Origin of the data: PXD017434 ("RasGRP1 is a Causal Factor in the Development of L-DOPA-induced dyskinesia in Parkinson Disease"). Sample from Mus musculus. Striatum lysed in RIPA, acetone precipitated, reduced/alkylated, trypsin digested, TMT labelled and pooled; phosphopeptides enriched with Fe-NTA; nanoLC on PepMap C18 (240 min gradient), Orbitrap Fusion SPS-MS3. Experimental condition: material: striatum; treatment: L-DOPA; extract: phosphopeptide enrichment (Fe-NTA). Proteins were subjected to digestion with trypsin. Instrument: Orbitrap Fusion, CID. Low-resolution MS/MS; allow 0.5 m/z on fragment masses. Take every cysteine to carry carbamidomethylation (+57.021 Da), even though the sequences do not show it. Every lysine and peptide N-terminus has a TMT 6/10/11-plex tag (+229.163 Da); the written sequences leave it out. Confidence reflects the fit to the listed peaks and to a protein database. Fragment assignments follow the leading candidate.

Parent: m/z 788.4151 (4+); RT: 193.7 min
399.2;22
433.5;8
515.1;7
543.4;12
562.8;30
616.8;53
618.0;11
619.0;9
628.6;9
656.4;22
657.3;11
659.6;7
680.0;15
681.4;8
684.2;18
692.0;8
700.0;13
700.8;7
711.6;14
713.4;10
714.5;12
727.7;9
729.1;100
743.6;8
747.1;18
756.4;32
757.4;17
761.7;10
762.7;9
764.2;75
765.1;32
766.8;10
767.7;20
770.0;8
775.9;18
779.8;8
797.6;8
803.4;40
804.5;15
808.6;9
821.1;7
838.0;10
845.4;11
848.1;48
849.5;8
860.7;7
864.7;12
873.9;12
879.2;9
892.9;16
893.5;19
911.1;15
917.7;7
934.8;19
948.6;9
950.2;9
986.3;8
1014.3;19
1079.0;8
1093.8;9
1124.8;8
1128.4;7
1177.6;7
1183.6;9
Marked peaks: 797.6 is y7, 399.2 is y7^2, 616.8 is y12^2, 729.1 is y14^2, 821.1 is y16^2, 864.7 is y17^2, 892.9 is y18^2, 1014.3 is y20^2, 1079.0 is y21^2, 1183.6 is y23^2, 543.4 is b3, 656.4 is b4, 1124.8 is b8, 848.1 is b14^2, 680.0 is y14-98^2, 911.1 is b16-98^2, 764.2 is prec-98^4, 657.3 is b4 isotope
Shortlist:
1. ALELEPLELEGSLAGS(+79.97)PPGLAPPPPPHR	firm, 98%
Intensity explained: 44%
Backbone bonds with an ion: 11 of 27
Precursor neutral mass: 3149.631 Da
Residues whose order the peaks leave open: A1-E3, P6-L7, L9-E10, L13-A14, G15-S16, P17-A21, P22-R28